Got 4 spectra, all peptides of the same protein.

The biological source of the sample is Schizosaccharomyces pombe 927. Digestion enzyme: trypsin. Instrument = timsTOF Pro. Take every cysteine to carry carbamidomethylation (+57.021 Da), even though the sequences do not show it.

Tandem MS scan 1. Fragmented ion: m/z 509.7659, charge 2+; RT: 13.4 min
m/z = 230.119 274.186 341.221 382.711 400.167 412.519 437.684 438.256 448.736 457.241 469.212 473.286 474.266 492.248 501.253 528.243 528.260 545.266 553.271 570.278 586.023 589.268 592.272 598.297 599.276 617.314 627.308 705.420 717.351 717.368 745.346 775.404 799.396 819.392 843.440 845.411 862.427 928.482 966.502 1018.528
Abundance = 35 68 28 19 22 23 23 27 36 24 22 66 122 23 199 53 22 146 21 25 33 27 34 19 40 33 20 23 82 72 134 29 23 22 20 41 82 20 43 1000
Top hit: RSVSDAEVR
P(correct): 0.99
Runners-up: none
Annotation:
  274.186 y2+
  474.266 y4+
  862.427 y8+
  545.266 b5+
  745.346 b7+
  457.241 y4-NH3+
  528.243 b5-NH3+
  598.297 b6-H2O+
  599.276 b6-NH3+
  717.351 a7+
  501.253 precursor-NH3++
  1018.528 precursor+

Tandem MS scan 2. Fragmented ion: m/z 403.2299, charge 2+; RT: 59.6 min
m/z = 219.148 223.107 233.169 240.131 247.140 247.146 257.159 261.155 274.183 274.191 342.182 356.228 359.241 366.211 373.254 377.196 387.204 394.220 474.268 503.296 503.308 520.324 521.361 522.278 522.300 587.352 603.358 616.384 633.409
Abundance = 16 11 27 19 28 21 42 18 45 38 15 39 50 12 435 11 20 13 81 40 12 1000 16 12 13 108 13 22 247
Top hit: GDLFVVR
P(correct): 0.98
Runners-up: none
Annotation:
  274.191 y2+
  373.254 y3+
  520.324 y4+
  633.409 y5+
  257.159 y2-NH3+
  356.228 y3-NH3+
  503.296 y4-NH3+
  616.384 y5-NH3+
  366.211 y6-NH3++
  394.220 precursor-H2O++
  219.148 int. FV-CO
  247.146 int. FV

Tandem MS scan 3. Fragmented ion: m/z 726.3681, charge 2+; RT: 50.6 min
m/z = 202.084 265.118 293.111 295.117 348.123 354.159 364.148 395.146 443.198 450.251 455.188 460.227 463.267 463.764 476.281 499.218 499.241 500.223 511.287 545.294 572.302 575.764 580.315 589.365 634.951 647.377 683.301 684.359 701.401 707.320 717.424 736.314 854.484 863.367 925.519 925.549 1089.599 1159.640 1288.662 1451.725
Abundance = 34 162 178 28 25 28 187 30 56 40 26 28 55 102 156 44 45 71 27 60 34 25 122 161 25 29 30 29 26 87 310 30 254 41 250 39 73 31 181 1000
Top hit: YEAYAHQLLTSR
P(correct): 0.99
Runners-up: none
Annotation:
  476.281 y4+
  589.365 y5+
  717.424 y6+
  854.484 y7+
  925.519 y8+
  463.267 y8++
  580.315 y10++
  1288.662 y11+
  293.111 b2+
  364.148 b3+
  863.367 b7+
  265.118 a2+
  1451.725 precursor+
  500.223 int. YAHQ

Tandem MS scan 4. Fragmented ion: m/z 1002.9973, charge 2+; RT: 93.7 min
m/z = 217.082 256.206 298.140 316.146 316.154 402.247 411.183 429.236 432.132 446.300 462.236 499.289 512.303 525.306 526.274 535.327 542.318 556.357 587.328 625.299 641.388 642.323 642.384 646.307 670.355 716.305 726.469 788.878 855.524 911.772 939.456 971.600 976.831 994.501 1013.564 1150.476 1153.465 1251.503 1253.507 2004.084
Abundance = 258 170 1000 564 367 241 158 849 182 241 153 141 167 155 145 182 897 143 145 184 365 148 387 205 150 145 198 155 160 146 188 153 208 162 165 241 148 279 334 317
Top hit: DTVLIVLTDEEMEDGVAR
P(correct): 0.99
Runners-up: none
Annotation:
  402.247 y4+
  646.307 y6+
  1150.476 y10+
  1251.503 y11+
  788.878 y14++
  217.082 b2+
  316.154 b3+
  429.236 b4+
  542.318 b5+
  641.388 b6+
  855.524 b8+
  298.140 b3-H2O+

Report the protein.
Cell division cycle protein 48 (cdc48, Q9P3A7).

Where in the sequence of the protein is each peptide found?
DTVLIVLTDEEMEDGVAR (86-103), GDLFVVR (169-175), RSVSDAEVR (765-773), YEAYAHQLLTSR (775-786).

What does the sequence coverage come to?
The sequence coverage is 46 of 815 residues, equal to 6%.